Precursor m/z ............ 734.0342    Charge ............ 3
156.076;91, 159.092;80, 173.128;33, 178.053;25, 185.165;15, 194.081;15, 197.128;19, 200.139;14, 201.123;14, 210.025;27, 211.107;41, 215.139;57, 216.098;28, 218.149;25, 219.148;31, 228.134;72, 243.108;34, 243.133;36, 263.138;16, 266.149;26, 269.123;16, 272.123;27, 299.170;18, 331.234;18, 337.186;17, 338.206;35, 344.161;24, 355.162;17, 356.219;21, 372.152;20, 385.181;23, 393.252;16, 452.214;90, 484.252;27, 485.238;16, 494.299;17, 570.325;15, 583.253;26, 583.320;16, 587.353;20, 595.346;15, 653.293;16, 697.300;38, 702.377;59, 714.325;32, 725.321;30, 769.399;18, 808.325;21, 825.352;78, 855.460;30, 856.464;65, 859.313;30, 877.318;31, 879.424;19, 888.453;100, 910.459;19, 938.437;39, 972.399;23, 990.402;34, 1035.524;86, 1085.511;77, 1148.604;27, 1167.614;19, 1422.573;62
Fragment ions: y2 218.149; y3 331.234; y5 587.353; y6 702.377; y7 888.453; y8 1035.524; y9 1148.604; b2 228.134; y2-NH3 201.123; y5-NH3 570.325; b2-NH3 211.107; a2 200.139; internal-PPA 266.149; internal-PPAA 337.186; internal-PAAD 355.162; internal-DQQ 372.152; internal-PPAAD 452.214; internal-DQQL 485.238; internal-PPAADM 583.253; W immonium 159.092
What it could be: {"VQPPAADMNQLFWDQQLAK": "very likely"}
Elemental formula: C99H150N26O29S
Calculated mass: 2199.0783 Da
Precursor error: +1.1 ppm
Bonds covered: 8 of 18
Protein's organism: Mus musculus
Residues the ladder does not order: V1-Q2, P3-Q10, A18-K19

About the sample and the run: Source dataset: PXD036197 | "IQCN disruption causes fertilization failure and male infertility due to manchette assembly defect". The sample under study is from Mus musculus. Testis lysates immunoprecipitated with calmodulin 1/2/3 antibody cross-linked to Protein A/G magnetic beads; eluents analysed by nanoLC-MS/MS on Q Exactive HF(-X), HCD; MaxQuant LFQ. Sample details: strain: C57BL/6J; material: testis; time: 8 weeks of age; extract: calmodulin immunoprecipitation eluate. Digested with trypsin. The mass spectrometer was Q Exactive HF. Fragment peaks have been charge-reduced to 1+ wherever their charge could be determined.